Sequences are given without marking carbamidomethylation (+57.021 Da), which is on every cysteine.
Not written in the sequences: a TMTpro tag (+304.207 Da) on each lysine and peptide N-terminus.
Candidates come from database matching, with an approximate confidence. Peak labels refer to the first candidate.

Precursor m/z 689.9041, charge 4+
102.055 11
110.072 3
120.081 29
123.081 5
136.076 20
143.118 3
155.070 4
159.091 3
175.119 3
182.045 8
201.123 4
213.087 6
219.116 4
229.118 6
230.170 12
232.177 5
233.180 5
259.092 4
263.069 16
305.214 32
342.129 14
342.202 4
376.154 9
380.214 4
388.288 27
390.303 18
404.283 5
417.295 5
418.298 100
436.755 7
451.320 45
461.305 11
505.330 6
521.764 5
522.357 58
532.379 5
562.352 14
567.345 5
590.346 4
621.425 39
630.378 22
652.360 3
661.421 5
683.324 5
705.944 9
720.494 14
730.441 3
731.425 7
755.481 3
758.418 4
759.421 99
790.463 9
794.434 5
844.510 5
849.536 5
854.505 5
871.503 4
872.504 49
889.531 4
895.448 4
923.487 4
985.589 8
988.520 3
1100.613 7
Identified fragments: y1 (451.320) | y2 (522.357) | y3 (621.425) | y4 (720.494) | y5 (849.536) | y7 2+ (705.944) | y8 2+ (755.481) | b1 (418.298) | b3 (630.378) | b4 (759.421) | b5 (872.504) | b6 (985.589) | b7 (1100.613) | y2-NH3 (505.330) | a1 (390.303) | a4 (731.425) | a5 (844.510) | ID-CO internal (201.123) | PD internal (213.087) | ID internal (229.118) | EE internal (259.092) | DM[+15.9949] internal (263.069) | PDE internal (342.129) | IID internal (342.202) | IDM[+15.9949] internal (376.154) | VK internal (532.379) | KE internal (562.352) | VKE internal (661.421) | PDEIID internal (683.324) | VKEE internal (790.463) | immonium E (102.055) | intact tag (305.214)
Best match: IPDEIIDM[+15.9949]VKEEVVAK
Probability: 99%
Not ruled out: -
Calculated monoisotopic mass: 2755.5863 Da | Matched intensity: 75% | Bonds covered: 13 of 15 | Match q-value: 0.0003 | From protein: U6 snRNA-associated Sm-like protein LSm4 (LSM4, Q9Y4Z0) | Location: 71-86 | Residues the ladder does not order: P2-D3, K10-E11

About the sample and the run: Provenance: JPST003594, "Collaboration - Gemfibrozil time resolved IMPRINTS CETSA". This sample is of Homo sapiens origin. Time-resolved IMPRINTS-CETSA (thermal shift proteomics) study of PC3 prostate cancer cells treated with 1 mM gemfibrozil, to find proteins whose thermal stability changes over time after treatment. DMSO control and four treatment times (30 min, 2 h, 6 h, 12 h) in three biological replicates were TMT16-multiplexed per heating temperature and fractionated before LC-MS. Experimental condition: strain: PC3; fraction: 12. Protease: trypsin. Fragment spectra were generated by HCD and measured on Q Exactive.